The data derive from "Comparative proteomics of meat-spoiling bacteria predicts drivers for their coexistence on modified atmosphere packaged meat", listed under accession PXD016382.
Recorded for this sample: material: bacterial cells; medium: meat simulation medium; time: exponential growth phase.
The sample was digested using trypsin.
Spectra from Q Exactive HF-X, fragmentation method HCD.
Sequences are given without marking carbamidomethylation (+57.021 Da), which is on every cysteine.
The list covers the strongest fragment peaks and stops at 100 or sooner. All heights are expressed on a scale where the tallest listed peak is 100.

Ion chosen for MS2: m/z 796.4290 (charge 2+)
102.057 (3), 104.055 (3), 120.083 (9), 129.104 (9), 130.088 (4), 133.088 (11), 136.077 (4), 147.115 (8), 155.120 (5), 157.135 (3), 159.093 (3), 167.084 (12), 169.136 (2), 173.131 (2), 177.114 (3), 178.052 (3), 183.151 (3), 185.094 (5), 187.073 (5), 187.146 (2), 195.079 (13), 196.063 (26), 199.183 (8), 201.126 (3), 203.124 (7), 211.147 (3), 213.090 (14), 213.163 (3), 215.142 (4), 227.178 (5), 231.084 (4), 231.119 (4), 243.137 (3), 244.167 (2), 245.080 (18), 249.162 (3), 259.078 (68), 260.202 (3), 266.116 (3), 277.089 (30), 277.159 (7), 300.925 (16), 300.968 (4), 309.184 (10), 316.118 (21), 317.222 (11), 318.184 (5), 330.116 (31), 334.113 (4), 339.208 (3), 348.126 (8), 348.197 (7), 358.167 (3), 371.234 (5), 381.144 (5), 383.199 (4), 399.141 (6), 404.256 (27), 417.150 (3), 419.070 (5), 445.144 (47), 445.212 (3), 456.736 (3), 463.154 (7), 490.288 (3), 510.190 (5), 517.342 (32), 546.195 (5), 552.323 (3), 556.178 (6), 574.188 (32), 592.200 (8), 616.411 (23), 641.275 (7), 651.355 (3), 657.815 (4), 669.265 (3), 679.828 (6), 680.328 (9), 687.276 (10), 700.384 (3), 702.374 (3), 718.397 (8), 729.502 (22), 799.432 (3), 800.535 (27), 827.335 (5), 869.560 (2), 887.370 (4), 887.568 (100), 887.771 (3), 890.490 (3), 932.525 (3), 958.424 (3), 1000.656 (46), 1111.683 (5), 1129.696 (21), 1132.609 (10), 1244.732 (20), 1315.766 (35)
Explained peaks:
- 887.568: y9
- 259.078: b2-H2O
- 445.144: b4-H2O
- 1000.656: y10
- 1315.766: y13
- 517.342: y5
- 574.188: b5-H2O
- 330.116: b3-H2O
- 277.089: b2
- 800.535: y8
- 404.256: y4
- 616.411: y6
- 729.502: y7
- 1129.696: y11
- 316.118: int. ADE
- 1244.732: y12
- 245.080: int. DE
- 213.090: b2-CH4SO
- 317.222: y3
- 687.276: b6-H2O
- 129.104: y1-H2O
- 348.126: b3
- 592.200: b5
- 147.115: y1
- 463.154: b4
- 371.234: int. SALV
- 1111.683: y11-H2O
- 187.073: int. AD
- 215.142: int. EL-CO
- 130.088: y1-NH3
- 334.113: int. M(ox)AD
- 213.163: int. LV
- 102.057: a1
- 201.126: int. LS
- 260.202: y2
- 358.167: int. DEL
- 243.137: int. EL
- 104.055: M immonium
- 958.424: b9-H2O
- 173.131: int. LS-CO
- 869.560: y9-H2O
First choice: EM(ox)ADELSALVLSGLK
Match confidence: 99%
Also possible: n/a
Modified residues: oxidation on M2
Elemental formula: C68H118N16O25S
Mass error: +16.3 ppm
Share of listed intensity explained: 69%
Cleavages seen: 13 of 14
Observed mass: 1590.843 Da